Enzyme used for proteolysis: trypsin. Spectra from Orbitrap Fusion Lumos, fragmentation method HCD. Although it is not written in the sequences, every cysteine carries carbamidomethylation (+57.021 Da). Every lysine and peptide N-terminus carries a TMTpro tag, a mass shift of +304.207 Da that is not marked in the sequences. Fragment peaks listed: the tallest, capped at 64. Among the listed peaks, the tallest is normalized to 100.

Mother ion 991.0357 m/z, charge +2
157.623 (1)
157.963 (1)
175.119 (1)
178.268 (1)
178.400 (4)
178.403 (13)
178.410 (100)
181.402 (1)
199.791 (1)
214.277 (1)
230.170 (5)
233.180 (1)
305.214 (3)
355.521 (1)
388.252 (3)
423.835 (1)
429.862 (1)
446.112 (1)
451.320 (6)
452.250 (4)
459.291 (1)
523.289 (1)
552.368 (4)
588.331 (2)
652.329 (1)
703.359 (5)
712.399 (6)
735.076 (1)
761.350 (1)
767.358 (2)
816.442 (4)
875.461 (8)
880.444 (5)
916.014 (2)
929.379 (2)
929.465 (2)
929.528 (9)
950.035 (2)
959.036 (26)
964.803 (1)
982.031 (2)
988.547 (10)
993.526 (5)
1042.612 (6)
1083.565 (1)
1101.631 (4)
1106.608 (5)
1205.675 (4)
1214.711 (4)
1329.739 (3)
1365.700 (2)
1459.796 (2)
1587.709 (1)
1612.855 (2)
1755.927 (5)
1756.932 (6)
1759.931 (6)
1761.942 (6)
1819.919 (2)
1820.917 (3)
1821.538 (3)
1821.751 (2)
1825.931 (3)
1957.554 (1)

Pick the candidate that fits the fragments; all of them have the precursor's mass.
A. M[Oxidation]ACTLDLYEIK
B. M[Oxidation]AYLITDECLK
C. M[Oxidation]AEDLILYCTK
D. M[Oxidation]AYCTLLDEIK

Choice C, M[Oxidation]AEDLILYCTK. Match counts for b and y ions: 3 for A, 3 for B, 15 for C and 3 for D.

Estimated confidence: 0.99
Fragment matches: 959.036 = precursor-CH4SO 2+, 988.547 = y5, 929.528 = b6-CH4SO, 875.461 = y4, 451.320 = y1, 712.399 = y3, 1042.612 = b7-CH4SO, 703.359 = b4-CH4SO, 1106.608 = b7, 880.444 = b5, 993.526 = b6, 816.442 = b5-CH4SO, 1214.711 = y7, 552.368 = y2, 452.250 = b1, 1205.675 = b8-CH4SO, 1101.631 = y6, 1329.739 = y8, 305.214 = whole tag, 982.031 = precursor-H2O 2+, 1365.700 = b9-CH4SO, 767.358 = b4, 588.331 = b3-CH4SO, 652.329 = b3, 523.289 = b2, 459.291 = b2-CH4SO